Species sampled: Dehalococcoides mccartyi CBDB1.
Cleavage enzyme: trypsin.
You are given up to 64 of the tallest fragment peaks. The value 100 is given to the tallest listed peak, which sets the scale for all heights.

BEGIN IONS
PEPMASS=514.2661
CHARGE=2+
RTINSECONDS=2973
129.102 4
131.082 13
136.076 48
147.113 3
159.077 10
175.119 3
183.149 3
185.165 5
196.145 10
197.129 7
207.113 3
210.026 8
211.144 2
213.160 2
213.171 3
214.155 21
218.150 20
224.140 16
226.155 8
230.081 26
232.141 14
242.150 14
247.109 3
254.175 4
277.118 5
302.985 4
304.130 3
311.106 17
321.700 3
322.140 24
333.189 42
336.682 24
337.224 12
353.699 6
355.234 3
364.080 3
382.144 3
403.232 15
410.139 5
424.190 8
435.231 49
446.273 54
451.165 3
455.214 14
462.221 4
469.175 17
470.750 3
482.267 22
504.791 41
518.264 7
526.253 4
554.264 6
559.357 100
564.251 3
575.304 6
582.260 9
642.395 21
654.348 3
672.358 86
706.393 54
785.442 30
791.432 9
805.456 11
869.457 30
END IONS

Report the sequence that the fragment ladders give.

Precursor neutral mass is 1026.518 Da (m/z 514.2661, charge state 2+).

y series (read from the C-terminus; start 19.018, water plus a proton):
y1 175.119: +156.101 = R
y2 232.141: +57.022 = G
y3 333.189: +101.048 = T
y4 446.273: +113.084 = L/I
y5 559.357: +113.084 = L/I
y6 706.393: +147.036 = M(+15.99)
y7 869.457: +163.064 = Y
Final y -> MH+: 158.07 = a gap that could be A + S, or G + T

We read the b series from the N-terminus, starting from a proton (1.007):
b2 159.077: +158.070 = a gap that could be A + S, or G + T
b3 322.140: +163.063 = Y
b4 469.175: +147.035 = M(+15.99)
b5 582.260: +113.085 = L/I

That gives {158.070}YM(+15.99)LLTGR; these steps do not settle the rest. L is written for L/I.

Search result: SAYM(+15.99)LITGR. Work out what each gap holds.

SA accounts for the 158.070 gap (calc. 158.069).
Total: 1026.517 Da calculated, 1026.518 Da from the precursor.

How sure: 99%
What each peak is:
m/z 175.119: y1
m/z 232.141: y2
m/z 333.189: y3
m/z 446.273: y4
m/z 559.357: y5
m/z 706.393: y6
m/z 353.699: y6++
m/z 869.457: y7
m/z 435.231: y7++
m/z 470.750: y8++
m/z 159.077: b2
m/z 322.140: b3
m/z 469.175: b4
m/z 582.260: b5
m/z 642.395: y6-CH4SO
m/z 321.700: y6-CH4SO++
m/z 805.456: y7-CH4SO
m/z 403.232: y7-CH4SO++
m/z 304.130: b3-H2O
m/z 451.165: b4-H2O
m/z 518.264: b5-CH4SO
m/z 564.251: b5-H2O
m/z 131.082: a2
m/z 554.264: a5
m/z 482.267: precursor-CH4SO++
m/z 311.106: internal YM(+15.99)
m/z 382.144: internal AYM(+15.99)
m/z 424.190: internal YM(+15.99)L
m/z 136.076: Imm-Y
Looks chimeric with: QIIPLEDAK [z=2] - y1 147.113, y2 218.150, b2 242.150, b3 355.234, y4 462.221, y5 575.304, y6 672.358, y7 785.442